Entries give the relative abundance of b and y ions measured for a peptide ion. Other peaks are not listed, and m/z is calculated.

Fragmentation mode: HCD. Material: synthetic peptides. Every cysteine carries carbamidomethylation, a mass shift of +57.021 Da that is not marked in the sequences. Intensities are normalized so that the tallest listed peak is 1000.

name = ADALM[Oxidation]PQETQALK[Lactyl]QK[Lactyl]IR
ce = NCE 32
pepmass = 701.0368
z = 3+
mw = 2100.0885
175.119 | 729 y1; 187.071 | 140 b2; 258.108 | 528 b3; 288.203 | 419 y2; 371.193 | 282 b4
408.751 | 133 y5++; 465.293 | 184 y6++; 488.319 | 372 y3; 518.228 | 503 b5; 615.281 | 7 b6
615.364 | 62 y9++; 616.378 | 1000 y4; 743.339 | 99 b7; 743.366 | 16 b13++; 743.915 | 17 y11++
792.441 | 502 y12++; 807.396 | 254 b14++; 816.494 | 926 y5; 865.959 | 42 y13++; 872.382 | 70 b8
907.454 | 25 b15++; 929.578 | 536 y6; 1000.615 | 477 y7; 1101.488 | 42 b10; 1128.674 | 188 y8
1172.525 | 78 b11; 1229.721 | 12 y9; 1285.609 | 32 b12; 1358.764 | 97 y10; 1486.822 | 16 y11
//

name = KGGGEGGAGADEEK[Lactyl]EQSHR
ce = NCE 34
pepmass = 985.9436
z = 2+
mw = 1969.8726
175.119 | 46 y1; 856.427 | 16 y6; 985.470 | 1000 y7
//

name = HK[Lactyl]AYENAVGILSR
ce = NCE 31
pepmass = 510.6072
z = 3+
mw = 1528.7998
175.119 | 163 y1; 244.663 | 17 y4++; 262.151 | 107 y2; 273.174 | 10 y5++; 338.182 | 129 b2
351.166 | 39 b5++; 375.235 | 180 y3; 408.188 | 43 b6++; 409.219 | 61 b3; 443.706 | 186 b7++
488.319 | 120 y4; 521.751 | 10 b9++; 545.341 | 1000 y5; 561.301 | 25 y10++; 572.283 | 149 b4
644.409 | 247 y6; 678.351 | 14 b12++; 701.325 | 155 b5; 715.446 | 38 y7; 815.368 | 228 b6
886.405 | 182 b7; 958.532 | 6 y9; 985.474 | 22 b8; 1042.495 | 45 b9; 1155.579 | 3 b10
//

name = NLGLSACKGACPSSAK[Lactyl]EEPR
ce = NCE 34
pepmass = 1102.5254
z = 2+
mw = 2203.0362
175.119 | 72 y1; 228.134 | 20 b2; 272.172 | 29 y2; 285.156 | 1000 b3; 398.240 | 261 b4
485.272 | 40 b5; 888.442 | 25 y7
//

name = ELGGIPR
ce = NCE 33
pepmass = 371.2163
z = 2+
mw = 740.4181
175.119 | 591 y1; 243.134 | 94 b2; 272.172 | 968 y2; 357.177 | 43 b4; 385.256 | 1000 y3
//

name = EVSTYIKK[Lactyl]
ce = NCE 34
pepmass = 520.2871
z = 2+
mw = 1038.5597
219.134 | 12 y1; 229.118 | 152 b2; 312.192 | 26 y4++; 316.150 | 9 b3; 347.229 | 1000 y2
362.716 | 20 y5++; 406.232 | 12 y6++; 460.313 | 560 y3; 623.376 | 656 y4; 724.424 | 279 y5
811.456 | 878 y6; 821.440 | 8 b7; 910.524 | 29 y7
//

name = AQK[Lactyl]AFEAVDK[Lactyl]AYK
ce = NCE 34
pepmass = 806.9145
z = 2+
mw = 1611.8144
147.113 | 143 y1; 200.103 | 419 b2; 310.176 | 221 y2; 381.213 | 220 y3; 400.219 | 1000 b3
471.256 | 149 b4; 581.329 | 418 y4; 618.325 | 29 b5; 696.356 | 373 y5; 747.367 | 15 b6
795.425 | 247 y6; 818.404 | 11 b7; 866.462 | 454 y7; 995.504 | 429 y8; 1142.573 | 773 y9
1213.610 | 619 y10; 1413.726 | 244 y11
//

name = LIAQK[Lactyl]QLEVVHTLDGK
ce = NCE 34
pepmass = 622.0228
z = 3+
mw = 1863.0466
147.113 | 424 y1; 204.134 | 987 y2; 227.175 | 1000 b2; 298.213 | 129 b3; 319.161 | 323 y3
335.680 | 114 y6++; 385.214 | 195 y7++; 432.245 | 219 y4; 533.293 | 427 y5; 548.324 | 96 b9++
619.841 | 84 y11++; 670.352 | 769 y6; 719.899 | 493 y12++; 769.420 | 593 y7; 783.928 | 112 y13++
819.446 | 405 y14++; 868.489 | 395 y8; 997.531 | 669 y9; 1110.615 | 763 y10; 1238.674 | 458 y11
1438.790 | 246 y12
//

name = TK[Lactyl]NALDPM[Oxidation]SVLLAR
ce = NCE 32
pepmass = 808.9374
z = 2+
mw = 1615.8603
175.119 | 894 y1; 246.156 | 137 y2; 302.171 | 694 b2; 403.234 | 114 y7++; 416.214 | 520 b3
472.324 | 63 y4; 480.229 | 143 b8++; 487.251 | 842 b4; 571.393 | 91 y5; 573.279 | 58 b10++
601.334 | 103 y11++; 658.356 | 52 y12++; 658.425 | 16 y6; 715.362 | 112 b6; 902.513 | 1000 y8
959.450 | 92 b8; 1017.540 | 903 y9; 1130.624 | 203 y10; 1145.551 | 82 b10; 1201.661 | 458 y11
1315.704 | 428 y12
//

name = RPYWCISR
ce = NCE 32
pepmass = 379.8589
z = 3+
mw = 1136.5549
127.584 | 9 b2++; 175.119 | 925 y1; 188.121 | 16 y3++; 254.161 | 829 b2; 262.151 | 634 y2
268.136 | 92 y4++; 302.156 | 49 b4++; 361.176 | 170 y5++; 375.235 | 1000 y3; 382.171 | 93 b5++
417.224 | 568 b3; 438.713 | 5 b6++; 442.708 | 53 y6++; 482.229 | 8 b7++; 535.266 | 944 y4
603.304 | 233 b4; 721.345 | 93 y5; 763.334 | 91 b5
//

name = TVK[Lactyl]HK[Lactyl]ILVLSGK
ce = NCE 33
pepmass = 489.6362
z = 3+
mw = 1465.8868
147.113 | 755 y1; 201.123 | 317 b2; 204.134 | 473 y2; 291.166 | 1000 y3; 369.711 | 185 b5++
401.239 | 66 b3; 404.250 | 676 y4; 426.253 | 65 b6++; 503.319 | 484 y5; 533.835 | 264 y9++
538.298 | 494 b4; 616.403 | 528 y6; 633.893 | 490 y10++; 683.427 | 71 y11++; 729.487 | 152 y7
738.414 | 319 b5; 851.499 | 161 b6; 929.603 | 193 y8; 964.583 | 131 b7; 1066.662 | 76 y9
//

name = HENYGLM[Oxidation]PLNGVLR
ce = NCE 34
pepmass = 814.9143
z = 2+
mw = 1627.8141
175.119 | 387 y1; 288.203 | 111 y2; 387.271 | 35 y3; 444.293 | 171 y4; 544.215 | 106 b4
558.336 | 494 y5; 671.420 | 1000 y6
//

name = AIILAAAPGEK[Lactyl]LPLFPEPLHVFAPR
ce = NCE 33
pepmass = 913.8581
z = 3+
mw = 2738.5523
172.108 | 8 y3++; 175.119 | 29 y1; 185.128 | 263 b2; 272.172 | 54 y2; 298.213 | 354 b3
343.209 | 36 y3; 363.706 | 20 y6++; 411.297 | 88 b4; 468.774 | 38 y8++; 482.334 | 102 b5
490.277 | 70 y4; 553.371 | 124 b6; 581.822 | 50 y10++; 589.346 | 53 y5; 624.408 | 38 b7
655.356 | 55 y11++; 711.898 | 6 y12++; 726.405 | 57 y6; 760.425 | 59 y13++; 816.967 | 25 y14++
839.489 | 8 y7; 936.541 | 226 y8; 1058.583 | 136 y18++; 1065.584 | 35 y9; 1094.102 | 24 y19++
1129.620 | 7 y20++; 1162.637 | 676 y10; 1309.705 | 174 y11; 1422.789 | 48 y12; 1519.842 | 1000 y13
1632.926 | 99 y14; 1833.042 | 12 y15
//

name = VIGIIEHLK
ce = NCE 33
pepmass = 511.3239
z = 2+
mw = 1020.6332
147.113 | 124 y1; 213.160 | 280 b2; 260.197 | 111 y2; 270.181 | 127 b3; 397.256 | 161 y3
405.248 | 23 y7++; 461.790 | 41 y8++; 526.298 | 111 y4; 639.382 | 261 y5; 752.466 | 54 y6
809.488 | 1000 y7; 922.572 | 107 y8
//